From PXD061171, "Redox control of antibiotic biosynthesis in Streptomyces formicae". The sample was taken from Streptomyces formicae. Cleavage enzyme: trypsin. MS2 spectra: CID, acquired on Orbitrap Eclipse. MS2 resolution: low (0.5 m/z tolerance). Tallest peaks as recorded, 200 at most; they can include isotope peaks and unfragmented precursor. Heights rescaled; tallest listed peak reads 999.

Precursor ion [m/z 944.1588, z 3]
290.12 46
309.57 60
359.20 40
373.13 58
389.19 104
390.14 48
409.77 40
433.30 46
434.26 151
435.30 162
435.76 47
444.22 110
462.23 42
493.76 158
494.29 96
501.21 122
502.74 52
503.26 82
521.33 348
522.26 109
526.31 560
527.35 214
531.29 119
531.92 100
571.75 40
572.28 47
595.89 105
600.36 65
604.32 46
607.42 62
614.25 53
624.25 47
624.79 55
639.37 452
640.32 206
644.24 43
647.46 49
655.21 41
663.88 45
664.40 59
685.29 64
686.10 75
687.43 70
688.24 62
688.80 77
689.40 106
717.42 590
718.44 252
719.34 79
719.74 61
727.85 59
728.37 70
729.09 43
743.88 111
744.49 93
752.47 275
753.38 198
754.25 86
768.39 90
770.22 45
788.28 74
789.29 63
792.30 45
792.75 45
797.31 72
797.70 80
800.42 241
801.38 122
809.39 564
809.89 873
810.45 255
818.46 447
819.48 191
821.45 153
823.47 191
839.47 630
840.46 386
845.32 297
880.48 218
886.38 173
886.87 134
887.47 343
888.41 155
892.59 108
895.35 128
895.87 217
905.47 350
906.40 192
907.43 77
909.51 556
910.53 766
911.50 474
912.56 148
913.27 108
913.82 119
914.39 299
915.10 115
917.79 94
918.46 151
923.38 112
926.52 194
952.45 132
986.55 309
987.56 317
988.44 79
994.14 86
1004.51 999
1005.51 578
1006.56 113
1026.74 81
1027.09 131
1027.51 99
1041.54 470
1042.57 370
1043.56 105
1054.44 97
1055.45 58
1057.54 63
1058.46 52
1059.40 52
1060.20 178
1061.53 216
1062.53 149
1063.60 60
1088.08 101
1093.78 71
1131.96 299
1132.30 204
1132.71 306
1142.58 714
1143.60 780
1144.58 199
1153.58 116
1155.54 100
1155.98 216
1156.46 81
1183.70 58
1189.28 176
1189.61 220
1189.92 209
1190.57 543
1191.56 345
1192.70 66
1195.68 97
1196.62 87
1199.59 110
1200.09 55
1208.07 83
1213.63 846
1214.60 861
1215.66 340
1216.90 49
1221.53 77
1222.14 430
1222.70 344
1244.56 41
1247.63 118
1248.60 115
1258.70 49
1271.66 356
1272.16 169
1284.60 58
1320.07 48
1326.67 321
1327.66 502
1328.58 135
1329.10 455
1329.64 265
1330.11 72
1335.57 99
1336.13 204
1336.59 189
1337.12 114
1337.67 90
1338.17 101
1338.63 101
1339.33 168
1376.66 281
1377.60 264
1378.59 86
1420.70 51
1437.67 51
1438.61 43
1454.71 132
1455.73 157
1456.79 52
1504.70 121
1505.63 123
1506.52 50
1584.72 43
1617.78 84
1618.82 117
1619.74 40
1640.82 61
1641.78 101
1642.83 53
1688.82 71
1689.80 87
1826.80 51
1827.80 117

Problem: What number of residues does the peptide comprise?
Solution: 24 residues long.

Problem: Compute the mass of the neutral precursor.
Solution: It is 2829.455 Da, since (m/z − 1.00728) × 3 gives that value.

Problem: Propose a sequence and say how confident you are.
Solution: (tmtpro)-ESPVTSVGEGEQLATMASLLHVDR
Confidence in the match: firm

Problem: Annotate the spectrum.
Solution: b7 1004.51 | b13^2 809.89 | y11 1213.63 | y8 910.53 | y10 1142.58 | y7 839.47 | b4 717.42 | b7 13C 1005.51 | y4 526.31 | b9 1190.57 | y8 13C 911.50 | y9 1041.54 | b23^2 1329.10 | y5 639.37 | b5 818.46 | y7 13C 840.46 | y9 13C 1042.57 | b22^2 1271.66 | b6 905.47 | b2 521.33 | b9 13C 1191.56 | b6-18 887.47 | y12 1326.67 | b17-18^2 987.56 | b7-18 986.55 | b11 1376.66 | y6 752.47 | b11 13C 1377.60 | b4 13C 718.44 | b5-18 or b13-18^2 800.42 | b8 1061.53 | y4 13C 527.35 | y5 13C 640.32 | b6 13C 906.40 | b5 13C 819.48 | b6-18 13C 888.41 | b1 434.26 | b8 13C 1062.53 | y13 1454.71 | b12 13C 1505.63 | b12 1504.70 | b10 1247.63 | b20^2 1153.58 | b10 13C 1248.60 | b12-18^2 743.88 | y23^2 1199.59 | b2 13C 522.26 | y3 389.19 | y22^2 1155.54 | b14 13C 1689.80 | b13 1617.78 | b2-18 503.26 | b21^2 1221.53 | b14 1688.82 | b3-18 600.36 | y20^2 1057.54 | y11^2 607.42 | y15 1640.82 | y13^2 727.85 | y2 290.12 | y12^2 663.88

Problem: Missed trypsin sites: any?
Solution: None.

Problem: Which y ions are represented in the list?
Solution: y2, y3, y4, y5, y6, y7, y8, y9, y10, y11, y12, y13, y15, y20, y22 and y23.

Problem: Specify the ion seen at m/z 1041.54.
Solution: Identity of m/z 1041.54: y9 - the last 9 residues (MASLLHVDR), charge 1+.

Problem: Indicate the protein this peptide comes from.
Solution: Desferrioxamine E biosynthesis protein DesD, Siderophore synthetase superfamily, group C, Siderophore synthetase component, ligase (KY5_2924, A0A291Q8I5), residues 369 to 392.